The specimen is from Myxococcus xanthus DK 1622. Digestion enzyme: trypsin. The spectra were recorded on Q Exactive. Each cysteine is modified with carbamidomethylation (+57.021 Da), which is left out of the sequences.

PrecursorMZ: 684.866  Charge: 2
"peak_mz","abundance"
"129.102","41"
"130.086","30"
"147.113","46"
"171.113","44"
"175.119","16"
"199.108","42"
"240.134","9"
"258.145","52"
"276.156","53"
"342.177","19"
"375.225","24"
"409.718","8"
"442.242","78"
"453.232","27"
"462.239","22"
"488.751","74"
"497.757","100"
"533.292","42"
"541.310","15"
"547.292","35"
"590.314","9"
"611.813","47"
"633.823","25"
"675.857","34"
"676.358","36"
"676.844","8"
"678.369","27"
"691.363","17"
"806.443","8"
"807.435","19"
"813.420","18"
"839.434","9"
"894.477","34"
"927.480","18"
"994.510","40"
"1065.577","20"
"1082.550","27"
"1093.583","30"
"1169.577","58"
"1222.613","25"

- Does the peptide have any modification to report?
  Negative.

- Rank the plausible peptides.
  RGIDVHTGSAVEK 0.99

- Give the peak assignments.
  129.102 (y1-H2O); 130.086 (y1-NH3); 147.113 (y1); 171.113 (internal GI); 258.145 (y2-H2O); 276.156 (y2); 375.225 (y3); 409.718 (b8-H2O²⁺); 442.242 (b4); 453.232 (b9-H2O²⁺); 462.239 (b9²⁺); 488.751 (b10-H2O²⁺); 497.757 (b10²⁺); 533.292 (y5); 541.310 (b5); 547.292 (b11²⁺); 590.314 (y6); 611.813 (b12²⁺); 675.857 (prec-H2O²⁺); 676.358 (prec-NH3²⁺); 678.369 (b6); 691.363 (y7); 994.510 (b10); 1065.577 (a11); 1093.583 (b11); 1222.613 (b12)

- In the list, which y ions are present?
  y1, y2, y3, y5, y6 and y7.

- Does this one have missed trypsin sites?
  n = 1; after R1.

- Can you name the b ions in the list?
  b4, b5, b6, b9, b10, b11 and b12.

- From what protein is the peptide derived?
  Dihydrolipoyl dehydrogenase (lpdA, Q1D4M9), residues 228 to 240.